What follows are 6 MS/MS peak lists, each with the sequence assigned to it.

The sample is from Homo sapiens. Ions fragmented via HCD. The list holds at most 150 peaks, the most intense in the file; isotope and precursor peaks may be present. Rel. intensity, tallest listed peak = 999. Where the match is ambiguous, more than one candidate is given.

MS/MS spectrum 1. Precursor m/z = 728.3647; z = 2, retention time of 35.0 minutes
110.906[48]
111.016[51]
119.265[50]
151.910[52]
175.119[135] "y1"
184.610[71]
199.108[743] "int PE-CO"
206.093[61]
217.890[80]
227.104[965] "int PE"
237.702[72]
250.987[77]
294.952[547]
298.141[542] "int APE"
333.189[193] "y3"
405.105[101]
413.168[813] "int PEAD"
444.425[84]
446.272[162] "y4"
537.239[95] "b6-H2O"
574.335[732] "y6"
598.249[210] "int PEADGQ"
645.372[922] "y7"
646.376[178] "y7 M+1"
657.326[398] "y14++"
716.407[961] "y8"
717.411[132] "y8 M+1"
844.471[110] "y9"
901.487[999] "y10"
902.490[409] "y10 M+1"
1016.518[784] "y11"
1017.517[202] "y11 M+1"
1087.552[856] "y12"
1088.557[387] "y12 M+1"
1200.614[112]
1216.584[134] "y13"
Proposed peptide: AAPEADGQAAGALASR, 99%
Bonds covered: 12 of 15 | Measured neutral mass: 1454.715 Da

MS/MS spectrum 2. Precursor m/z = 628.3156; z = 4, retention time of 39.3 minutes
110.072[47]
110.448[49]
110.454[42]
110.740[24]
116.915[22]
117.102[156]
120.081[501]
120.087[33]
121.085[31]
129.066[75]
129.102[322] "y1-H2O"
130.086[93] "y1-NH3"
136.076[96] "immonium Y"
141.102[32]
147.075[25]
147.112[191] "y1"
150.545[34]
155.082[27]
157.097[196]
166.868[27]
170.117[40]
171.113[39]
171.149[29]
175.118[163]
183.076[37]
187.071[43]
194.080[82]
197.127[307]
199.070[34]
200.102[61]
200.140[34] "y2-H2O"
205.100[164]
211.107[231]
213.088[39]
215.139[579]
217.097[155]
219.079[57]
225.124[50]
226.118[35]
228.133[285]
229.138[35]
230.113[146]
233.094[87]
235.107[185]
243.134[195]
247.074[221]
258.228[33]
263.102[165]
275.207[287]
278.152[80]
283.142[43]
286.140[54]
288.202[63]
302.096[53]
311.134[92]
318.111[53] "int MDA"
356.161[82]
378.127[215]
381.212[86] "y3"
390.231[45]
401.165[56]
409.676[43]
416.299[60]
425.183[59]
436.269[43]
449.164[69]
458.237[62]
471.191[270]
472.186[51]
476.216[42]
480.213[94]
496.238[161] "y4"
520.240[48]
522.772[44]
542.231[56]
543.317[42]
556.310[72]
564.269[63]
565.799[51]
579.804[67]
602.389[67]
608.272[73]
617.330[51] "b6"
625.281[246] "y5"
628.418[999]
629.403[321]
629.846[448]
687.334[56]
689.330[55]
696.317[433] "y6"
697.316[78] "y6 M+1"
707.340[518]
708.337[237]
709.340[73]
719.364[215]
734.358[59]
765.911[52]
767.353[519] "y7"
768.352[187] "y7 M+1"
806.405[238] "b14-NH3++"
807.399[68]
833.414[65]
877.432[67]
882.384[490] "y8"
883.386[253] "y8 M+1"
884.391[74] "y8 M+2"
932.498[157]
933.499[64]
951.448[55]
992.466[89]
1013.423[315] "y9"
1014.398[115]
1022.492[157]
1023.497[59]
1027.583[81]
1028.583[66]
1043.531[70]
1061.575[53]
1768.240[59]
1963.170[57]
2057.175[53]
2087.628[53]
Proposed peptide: SASRKSQEKPREIMDAAEDYAK, 90%
Bonds covered: 9 of 21 | Measured neutral mass: 2509.233 Da

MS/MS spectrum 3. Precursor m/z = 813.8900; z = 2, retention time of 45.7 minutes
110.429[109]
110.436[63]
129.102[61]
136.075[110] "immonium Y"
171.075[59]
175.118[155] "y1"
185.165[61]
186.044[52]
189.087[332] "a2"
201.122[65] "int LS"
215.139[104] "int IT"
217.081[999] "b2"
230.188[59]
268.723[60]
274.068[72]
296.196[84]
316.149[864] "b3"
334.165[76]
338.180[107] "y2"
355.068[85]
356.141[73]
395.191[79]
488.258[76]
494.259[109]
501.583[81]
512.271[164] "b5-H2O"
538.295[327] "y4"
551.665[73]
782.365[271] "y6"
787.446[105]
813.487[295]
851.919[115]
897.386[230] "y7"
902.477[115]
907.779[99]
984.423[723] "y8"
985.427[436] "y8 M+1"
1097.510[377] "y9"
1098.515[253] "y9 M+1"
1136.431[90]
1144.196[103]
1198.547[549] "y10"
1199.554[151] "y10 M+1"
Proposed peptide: SEVITLSDEDSIYR, 99%
Bonds covered: 10 of 13 | Measured neutral mass: 1625.765 Da

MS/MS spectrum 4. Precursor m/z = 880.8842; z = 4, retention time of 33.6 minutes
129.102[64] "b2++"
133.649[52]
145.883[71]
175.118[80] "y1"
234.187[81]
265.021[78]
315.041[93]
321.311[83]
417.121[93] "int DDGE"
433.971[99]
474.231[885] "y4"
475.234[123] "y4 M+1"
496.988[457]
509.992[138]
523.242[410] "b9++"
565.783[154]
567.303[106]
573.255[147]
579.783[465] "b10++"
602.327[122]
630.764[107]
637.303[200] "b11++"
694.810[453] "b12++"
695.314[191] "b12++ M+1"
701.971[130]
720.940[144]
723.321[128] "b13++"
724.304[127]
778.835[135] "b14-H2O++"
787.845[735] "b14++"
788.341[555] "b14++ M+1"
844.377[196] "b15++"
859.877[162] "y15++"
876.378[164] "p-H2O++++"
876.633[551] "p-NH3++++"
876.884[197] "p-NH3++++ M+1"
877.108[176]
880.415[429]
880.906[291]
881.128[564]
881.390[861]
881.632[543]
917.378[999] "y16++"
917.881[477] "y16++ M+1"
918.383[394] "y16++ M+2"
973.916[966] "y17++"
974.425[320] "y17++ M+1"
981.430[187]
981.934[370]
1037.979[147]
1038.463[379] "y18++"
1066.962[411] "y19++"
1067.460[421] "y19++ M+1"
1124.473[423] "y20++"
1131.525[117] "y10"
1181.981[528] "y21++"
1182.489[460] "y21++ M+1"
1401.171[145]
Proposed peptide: KKKEDDDGEIDDGEIDDDDLEEGEVKDPSDR, 90%
Bonds covered: 12 of 30 | Measured neutral mass: 3519.508 Da

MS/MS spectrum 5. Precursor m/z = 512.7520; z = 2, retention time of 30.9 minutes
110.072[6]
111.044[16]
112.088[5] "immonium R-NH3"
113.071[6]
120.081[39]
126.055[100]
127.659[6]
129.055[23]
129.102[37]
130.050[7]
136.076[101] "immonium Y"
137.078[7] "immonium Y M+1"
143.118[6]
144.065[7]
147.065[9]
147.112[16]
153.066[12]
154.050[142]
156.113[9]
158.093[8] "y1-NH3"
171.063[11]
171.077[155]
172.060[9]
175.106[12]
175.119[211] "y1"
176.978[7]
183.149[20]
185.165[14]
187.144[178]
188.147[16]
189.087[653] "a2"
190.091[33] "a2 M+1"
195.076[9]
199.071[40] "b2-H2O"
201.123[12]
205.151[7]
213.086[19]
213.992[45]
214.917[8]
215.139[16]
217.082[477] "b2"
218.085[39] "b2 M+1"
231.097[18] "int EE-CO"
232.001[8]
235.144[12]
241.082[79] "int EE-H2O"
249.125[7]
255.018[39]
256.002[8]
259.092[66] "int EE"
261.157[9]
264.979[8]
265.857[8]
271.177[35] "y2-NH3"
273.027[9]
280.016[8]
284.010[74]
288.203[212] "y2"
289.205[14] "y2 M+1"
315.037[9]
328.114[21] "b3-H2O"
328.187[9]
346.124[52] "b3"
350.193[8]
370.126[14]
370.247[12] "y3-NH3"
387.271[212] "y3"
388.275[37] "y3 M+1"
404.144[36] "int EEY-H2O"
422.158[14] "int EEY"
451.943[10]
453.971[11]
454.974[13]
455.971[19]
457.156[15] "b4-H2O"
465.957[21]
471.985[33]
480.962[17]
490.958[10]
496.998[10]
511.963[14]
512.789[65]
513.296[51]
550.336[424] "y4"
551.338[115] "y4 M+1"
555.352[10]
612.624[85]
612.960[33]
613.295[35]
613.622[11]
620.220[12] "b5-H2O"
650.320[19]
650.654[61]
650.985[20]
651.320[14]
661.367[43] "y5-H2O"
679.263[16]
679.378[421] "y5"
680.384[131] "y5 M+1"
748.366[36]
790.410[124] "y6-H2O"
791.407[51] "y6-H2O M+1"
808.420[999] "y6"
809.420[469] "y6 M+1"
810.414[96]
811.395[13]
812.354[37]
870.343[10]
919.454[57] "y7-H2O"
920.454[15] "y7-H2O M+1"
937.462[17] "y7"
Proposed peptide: SEEEYVIR, 99%
Bonds covered: 7 of 7 | Measured neutral mass: 1023.489 Da

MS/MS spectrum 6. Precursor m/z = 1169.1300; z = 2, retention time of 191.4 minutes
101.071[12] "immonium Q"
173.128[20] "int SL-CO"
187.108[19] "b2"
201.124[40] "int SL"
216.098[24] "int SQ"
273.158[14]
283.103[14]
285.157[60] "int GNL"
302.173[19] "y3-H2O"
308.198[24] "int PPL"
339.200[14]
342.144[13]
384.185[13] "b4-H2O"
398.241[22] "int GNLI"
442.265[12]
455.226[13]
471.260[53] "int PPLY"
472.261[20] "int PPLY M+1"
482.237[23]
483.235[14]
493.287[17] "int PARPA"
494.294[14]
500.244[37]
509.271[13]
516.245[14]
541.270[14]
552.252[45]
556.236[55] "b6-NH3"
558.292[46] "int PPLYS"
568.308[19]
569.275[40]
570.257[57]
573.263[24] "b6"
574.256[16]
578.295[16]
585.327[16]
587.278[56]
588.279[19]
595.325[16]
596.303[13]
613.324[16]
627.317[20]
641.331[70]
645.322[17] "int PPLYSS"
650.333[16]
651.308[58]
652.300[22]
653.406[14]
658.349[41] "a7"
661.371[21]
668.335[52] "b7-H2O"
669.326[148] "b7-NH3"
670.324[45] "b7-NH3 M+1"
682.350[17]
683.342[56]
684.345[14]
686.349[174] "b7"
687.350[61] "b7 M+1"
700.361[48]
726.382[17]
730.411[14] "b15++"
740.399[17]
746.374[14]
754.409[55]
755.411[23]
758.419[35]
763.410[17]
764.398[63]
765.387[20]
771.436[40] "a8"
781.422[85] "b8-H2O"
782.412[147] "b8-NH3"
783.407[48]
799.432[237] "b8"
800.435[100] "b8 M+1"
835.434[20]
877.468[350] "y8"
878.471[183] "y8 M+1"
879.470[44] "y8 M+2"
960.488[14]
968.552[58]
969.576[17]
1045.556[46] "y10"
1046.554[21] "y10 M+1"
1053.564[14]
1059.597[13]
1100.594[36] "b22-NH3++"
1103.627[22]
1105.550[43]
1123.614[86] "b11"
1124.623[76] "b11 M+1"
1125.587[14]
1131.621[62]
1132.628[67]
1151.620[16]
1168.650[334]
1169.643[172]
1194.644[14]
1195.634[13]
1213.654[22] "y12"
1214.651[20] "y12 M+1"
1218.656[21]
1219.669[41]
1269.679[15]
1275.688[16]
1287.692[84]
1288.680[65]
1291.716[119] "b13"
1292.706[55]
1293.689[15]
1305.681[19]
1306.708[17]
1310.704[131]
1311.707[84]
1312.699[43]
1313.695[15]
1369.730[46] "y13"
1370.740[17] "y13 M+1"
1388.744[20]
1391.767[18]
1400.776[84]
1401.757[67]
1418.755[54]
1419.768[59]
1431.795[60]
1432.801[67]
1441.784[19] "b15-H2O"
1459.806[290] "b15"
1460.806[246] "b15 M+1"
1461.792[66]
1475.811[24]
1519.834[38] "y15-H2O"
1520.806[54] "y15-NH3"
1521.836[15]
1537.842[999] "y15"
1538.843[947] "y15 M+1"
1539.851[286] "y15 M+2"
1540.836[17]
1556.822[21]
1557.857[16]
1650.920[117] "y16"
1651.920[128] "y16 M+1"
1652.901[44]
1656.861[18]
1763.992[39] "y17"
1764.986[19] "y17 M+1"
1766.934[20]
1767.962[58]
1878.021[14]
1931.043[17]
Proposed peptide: VSSQGNLIPARPAPAPPLYSSLT isolated at M+1, 90%
Bonds covered: 8 of 22 | Measured neutral mass: 2336.245 Da (M+1 peak)